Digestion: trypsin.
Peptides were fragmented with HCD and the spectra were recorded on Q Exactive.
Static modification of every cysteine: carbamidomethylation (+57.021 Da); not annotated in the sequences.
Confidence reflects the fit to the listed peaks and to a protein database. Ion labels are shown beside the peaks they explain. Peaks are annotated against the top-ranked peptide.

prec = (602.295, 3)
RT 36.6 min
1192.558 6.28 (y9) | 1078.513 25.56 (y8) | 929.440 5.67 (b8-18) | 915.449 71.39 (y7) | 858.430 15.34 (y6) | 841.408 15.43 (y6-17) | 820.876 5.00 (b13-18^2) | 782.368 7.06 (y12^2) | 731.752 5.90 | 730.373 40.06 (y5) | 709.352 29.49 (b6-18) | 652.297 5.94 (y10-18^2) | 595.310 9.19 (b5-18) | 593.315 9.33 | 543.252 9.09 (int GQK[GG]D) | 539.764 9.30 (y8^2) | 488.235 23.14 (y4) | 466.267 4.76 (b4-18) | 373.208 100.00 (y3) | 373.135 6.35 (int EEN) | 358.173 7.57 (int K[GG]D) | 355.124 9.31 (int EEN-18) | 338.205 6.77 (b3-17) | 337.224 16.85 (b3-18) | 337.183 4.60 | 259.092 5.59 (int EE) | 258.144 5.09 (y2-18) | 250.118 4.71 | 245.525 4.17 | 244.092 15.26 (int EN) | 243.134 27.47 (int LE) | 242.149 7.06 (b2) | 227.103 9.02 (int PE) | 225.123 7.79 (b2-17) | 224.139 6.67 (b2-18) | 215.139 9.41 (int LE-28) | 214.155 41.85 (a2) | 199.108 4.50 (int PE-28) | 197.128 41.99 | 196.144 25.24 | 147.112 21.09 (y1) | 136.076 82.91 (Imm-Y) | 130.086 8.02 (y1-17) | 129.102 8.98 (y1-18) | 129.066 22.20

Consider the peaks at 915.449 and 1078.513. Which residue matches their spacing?
The interval measures 163.064 and matches tyrosine (Y), residue mass 163.063.

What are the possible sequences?
1. QILEENYGQK[GG]DPEK - 99%

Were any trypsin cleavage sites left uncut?
No, none.

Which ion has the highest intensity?
Ion y3 is the peak at m/z 373.208: the last 3 residues (PEK), charge 1+.

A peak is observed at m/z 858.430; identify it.
m/z 858.430 is due to y6, that is, the last 6 residues (QKDPEK), charge 1+.

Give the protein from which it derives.
Farnesyl pyrophosphate synthase (Fdps, Q920E5), residues 284 to 297.